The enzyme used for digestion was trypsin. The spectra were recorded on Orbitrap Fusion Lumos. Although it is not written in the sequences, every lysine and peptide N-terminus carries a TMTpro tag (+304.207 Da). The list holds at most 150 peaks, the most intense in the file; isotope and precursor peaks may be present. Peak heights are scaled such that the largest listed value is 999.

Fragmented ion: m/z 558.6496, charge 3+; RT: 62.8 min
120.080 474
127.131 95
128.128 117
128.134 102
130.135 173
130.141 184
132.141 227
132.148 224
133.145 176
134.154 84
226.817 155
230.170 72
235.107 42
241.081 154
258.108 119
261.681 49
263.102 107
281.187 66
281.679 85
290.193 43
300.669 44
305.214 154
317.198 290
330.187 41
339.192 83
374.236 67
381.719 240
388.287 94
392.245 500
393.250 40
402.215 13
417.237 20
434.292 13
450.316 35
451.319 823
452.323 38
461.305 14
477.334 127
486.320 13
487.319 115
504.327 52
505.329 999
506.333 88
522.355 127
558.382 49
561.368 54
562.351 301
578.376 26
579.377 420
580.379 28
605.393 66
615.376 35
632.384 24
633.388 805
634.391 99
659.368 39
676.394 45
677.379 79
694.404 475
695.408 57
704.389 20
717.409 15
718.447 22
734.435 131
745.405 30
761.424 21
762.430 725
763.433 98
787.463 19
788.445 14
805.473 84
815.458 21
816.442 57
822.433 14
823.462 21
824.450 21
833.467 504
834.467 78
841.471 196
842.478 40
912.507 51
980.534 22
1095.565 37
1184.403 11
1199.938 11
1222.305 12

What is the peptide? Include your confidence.
SIQEAFDQK, 0.99

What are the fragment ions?
505.329 is b2, 451.319 is y1, 633.388 is b3, 762.430 is b4, 833.467 is b5, 392.245 is b1, 694.404 is y3, 120.080 is imm. F, 579.377 is y2, 562.351 is y2-NH3, 132.141 is reporter ion, 132.148 is reporter ion, 841.471 is y4, 130.141 is reporter ion, 133.145 is reporter ion, 130.135 is reporter ion, 305.214 is cleaved tag, 734.435 is a4, 477.334 is a2, 258.108 is QE internal, 128.128 is reporter ion, 487.319 is b2-H2O, 263.102 is FD internal, 128.134 is reporter ion, 634.391 is b3 13C, 763.433 is b4 13C, 127.131 is reporter ion, 506.333 is b2 13C, 281.679 is y2-NH3++, 805.473 is a5, 134.154 is reporter ion, 339.192 is y3-NH3++, 677.379 is y3-NH3, 834.467 is b5 13C, 605.393 is a3, 695.408 is y3 13C, 816.442 is b5-NH3, 561.368 is y2-H2O, 912.507 is y5, 676.394 is y3-H2O, 290.193 is y2++, 235.107 is FD-CO internal, 393.250 is b1 13C, 842.478 is y4 13C, 452.323 is y1 13C, 1095.565 is b7, 615.376 is b3-H2O, 745.405 is b4-NH3, 580.379 is y2 13C, 980.534 is b6, 824.450 is y4-NH3, 815.458 is b5-H2O, 823.462 is y4-H2O, 434.292 is y1-NH3

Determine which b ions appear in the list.
b1, b2, b3, b4, b5, b6 and b7.

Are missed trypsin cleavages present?
None present.

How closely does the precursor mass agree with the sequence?
Using the theoretical m/z of 558.6500, one obtains an error of -0.7 ppm.

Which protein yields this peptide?
TIGR04552 family protein (Bd1843, Q6MM05), residues 267 to 275.